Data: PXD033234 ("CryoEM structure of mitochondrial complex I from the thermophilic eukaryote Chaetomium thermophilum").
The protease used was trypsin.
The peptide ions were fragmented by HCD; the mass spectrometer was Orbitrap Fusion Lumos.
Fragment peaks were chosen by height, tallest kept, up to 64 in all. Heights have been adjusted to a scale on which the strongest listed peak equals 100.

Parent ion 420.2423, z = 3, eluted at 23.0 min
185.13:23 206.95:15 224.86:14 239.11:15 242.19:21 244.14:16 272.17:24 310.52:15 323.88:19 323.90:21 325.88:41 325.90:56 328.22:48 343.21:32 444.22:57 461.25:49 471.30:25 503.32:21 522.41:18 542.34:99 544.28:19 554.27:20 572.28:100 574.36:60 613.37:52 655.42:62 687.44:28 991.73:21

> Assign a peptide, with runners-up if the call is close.
SRAEQIADLKK
Confidence: confident, 99%

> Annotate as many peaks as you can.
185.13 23 ?
206.95 15 ?
224.86 14 ?
239.11 15 ?
242.19 21 ?
244.14 16 b2
272.17 24 ?
310.52 15 ?
323.88 19 ?
323.90 21 ?
325.88 41 ?
325.90 56 ?
328.22 48 ?
343.21 32 ?
444.22 57 b4
461.25 49 ?
471.30 25 ?
503.32 21 y4
522.41 18 ?
542.34 99 ?
544.28 19 a5
554.27 20 b5-H2O
572.28 100 b5
574.36 60 y5
613.37 52 ?
655.42 62 ?
687.44 28 y6
991.73 21 ?
Apparently also in the isolation window: ALIAKPAR (2+, m/z 420.28): 185.13 (b2), 343.21 (y3), 471.30 (y4), 542.34 (y5), 655.42 (y6)